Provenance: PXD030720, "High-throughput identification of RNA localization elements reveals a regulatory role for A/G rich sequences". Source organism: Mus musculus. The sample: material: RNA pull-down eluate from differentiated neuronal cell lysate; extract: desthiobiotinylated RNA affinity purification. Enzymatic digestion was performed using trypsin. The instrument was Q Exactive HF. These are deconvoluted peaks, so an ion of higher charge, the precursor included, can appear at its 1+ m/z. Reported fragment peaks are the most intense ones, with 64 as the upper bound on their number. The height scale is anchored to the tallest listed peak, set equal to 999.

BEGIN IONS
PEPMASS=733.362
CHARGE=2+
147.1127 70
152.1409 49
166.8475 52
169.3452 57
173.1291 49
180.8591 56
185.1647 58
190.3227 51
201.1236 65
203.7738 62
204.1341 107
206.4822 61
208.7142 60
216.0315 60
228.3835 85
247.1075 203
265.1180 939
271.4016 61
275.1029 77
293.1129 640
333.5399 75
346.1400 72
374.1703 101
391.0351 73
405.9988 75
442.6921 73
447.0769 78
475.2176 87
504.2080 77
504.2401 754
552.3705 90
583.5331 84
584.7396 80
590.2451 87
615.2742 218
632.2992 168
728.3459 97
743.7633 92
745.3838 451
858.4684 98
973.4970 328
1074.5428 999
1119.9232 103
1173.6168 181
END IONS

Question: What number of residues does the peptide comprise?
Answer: Residue count: 13.

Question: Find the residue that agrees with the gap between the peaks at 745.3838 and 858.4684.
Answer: Measured gap 113.0846 versus residue mass 113.0841: a match to leucine or isoleucine (L/I).

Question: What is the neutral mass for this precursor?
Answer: With 1.00728 as the proton mass, (m/z − 1.00728) × 2 = 1464.709 Da.

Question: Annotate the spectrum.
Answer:
147.1127 y1 +K
204.1341 y2 +G
504.2401 y5 +GNE
632.2992 y6 +Q
745.3838 y7 +L
858.4684 y8 +L
973.4970 y9 +D
1074.5428 y10 +T
1173.6168 y11 +V
293.1129 b2 +EY
615.2742 y6-NH3
275.1029 b2-H2O
374.1703 b3-H2O
475.2176 b4-H2O
590.2451 b5-H2O
265.1180 a2
173.1291 internal VT-CO
201.1236 internal VT

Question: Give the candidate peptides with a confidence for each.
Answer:
1. EYVTDLLQGNEGK [secure]

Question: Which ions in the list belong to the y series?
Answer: y1, y2, y5, y6, y7, y8, y9, y10 and y11.

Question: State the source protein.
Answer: Activating signal cointegrator 1 (Trip4, Q9QXN3), residues 47 to 59.